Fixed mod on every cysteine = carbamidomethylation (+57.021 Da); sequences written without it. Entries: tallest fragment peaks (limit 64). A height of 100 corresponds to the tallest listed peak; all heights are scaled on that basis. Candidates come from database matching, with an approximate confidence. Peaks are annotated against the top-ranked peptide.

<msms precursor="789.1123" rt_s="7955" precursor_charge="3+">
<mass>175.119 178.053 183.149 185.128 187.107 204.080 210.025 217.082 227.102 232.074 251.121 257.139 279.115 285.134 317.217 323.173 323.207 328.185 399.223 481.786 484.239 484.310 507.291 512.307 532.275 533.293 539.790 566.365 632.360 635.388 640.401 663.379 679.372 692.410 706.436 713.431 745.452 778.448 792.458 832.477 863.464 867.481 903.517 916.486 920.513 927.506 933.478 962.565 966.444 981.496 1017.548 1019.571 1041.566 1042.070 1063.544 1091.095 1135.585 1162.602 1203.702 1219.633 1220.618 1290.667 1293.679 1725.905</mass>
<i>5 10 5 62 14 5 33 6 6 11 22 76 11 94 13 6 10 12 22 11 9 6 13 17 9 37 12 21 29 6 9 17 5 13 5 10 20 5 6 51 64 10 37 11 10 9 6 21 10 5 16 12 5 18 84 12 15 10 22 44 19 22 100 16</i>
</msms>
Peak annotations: 1063.54 = y10, 863.46 = y17++, 185.13 = b2, 832.48 = y8, 1219.63 = y12, 903.52 = y9, 533.29 = y5, 632.36 = y6, 399.22 = b4, 1203.70 = b12, 1290.67 = y13, 962.57 = b9, 745.45 = y7, 512.31 = b5, 1725.91 = y17, 187.11 = internal VS, 317.22 = y3, 507.29 = internal PPQLA, 1091.10 = y21++, 328.19 = internal LVD, 481.79 = b9++, 232.07 = internal CA, 1162.60 = y11, 867.48 = b17++, 323.21 = internal KPP, 532.28 = y10++, 927.51 = y18++, 640.40 = b6, 323.17 = internal PPQ, 217.08 = internal SE, 484.31 = a5, 1041.57 = y20++, 204.08 = internal CA-CO
Candidates, best first:
* ALVDLKPPQLAGVCASLVSEGIK: 0.99
Modifications: only the fixed ones
Formula: C105H181N27O32S
Error: +2.7 ppm
Share of listed intensity explained: 55%
Bond coverage: 16 of 22
Observed mass: 2364.315 Da

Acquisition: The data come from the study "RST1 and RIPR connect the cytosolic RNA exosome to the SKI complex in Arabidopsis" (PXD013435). Source species: Arabidopsis thaliana. The sample: strain: Col-0; material: flower buds. Digest: trypsin. Run on Q Exactive.